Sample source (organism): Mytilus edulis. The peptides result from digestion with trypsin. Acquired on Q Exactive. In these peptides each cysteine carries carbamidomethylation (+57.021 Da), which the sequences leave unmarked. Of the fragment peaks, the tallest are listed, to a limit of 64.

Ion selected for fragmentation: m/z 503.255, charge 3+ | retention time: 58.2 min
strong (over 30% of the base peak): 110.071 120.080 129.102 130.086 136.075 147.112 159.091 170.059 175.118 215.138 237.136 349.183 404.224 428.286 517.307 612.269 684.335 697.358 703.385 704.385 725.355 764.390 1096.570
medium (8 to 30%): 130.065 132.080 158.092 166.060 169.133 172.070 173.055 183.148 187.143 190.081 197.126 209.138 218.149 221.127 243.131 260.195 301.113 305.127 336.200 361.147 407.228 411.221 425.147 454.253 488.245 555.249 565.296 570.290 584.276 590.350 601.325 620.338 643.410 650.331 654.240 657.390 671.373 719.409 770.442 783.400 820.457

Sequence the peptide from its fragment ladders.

A precursor at m/z 503.255 with charge 3+ means a neutral mass of 1506.743 Da.

y ions read from the C-terminal end; the starting point is water plus a proton (19.018):
y1 147.112: +128.094 = K
y2 260.195: +113.083 = L/I
y3 407.228: +147.033 = M(+15.99)
y4 570.290: +163.062 = Y
y5 684.335: +114.045 = N
y6 783.400: +99.065 = V
From the last y ion to the intact peptide (MH+): 724.35 = a gap that this step does not resolve

With a proton (1.007) as the starting point, the b ladder from the N-terminus reads:
b 555.249: +554.242 = a gap that this step does not resolve
b 612.269: +57.020 = G
b 725.355: +113.086 = L/I

Reading, N- to C-terminus: [gap 554.242]GLVNYM[+15.9949]LK (unresolved stretches are given as masses). Read L as L or I.

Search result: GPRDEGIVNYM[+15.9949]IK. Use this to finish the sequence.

GPRDE accounts for the 554.242 gap (calc. 554.245).
Total: 1506.750 Da calculated, 1506.743 Da from the precursor.

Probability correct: 99%
Annotated peaks:
147.11 → y1 +K
260.20 → y2 +I
407.23 → y3 +M[+15.9949]
570.29 → y4 +Y
684.34 → y5 +N
783.40 → y6 +V
555.25 → b5
612.27 → b6 +G
725.36 → b7 +I
129.10 → y1-18
130.09 → y1-17
620.34 → y5-64
719.41 → y6-64
584.28 → a6
697.36 → a7
425.15 → int NYM[+15.9949]
136.08 → imm Y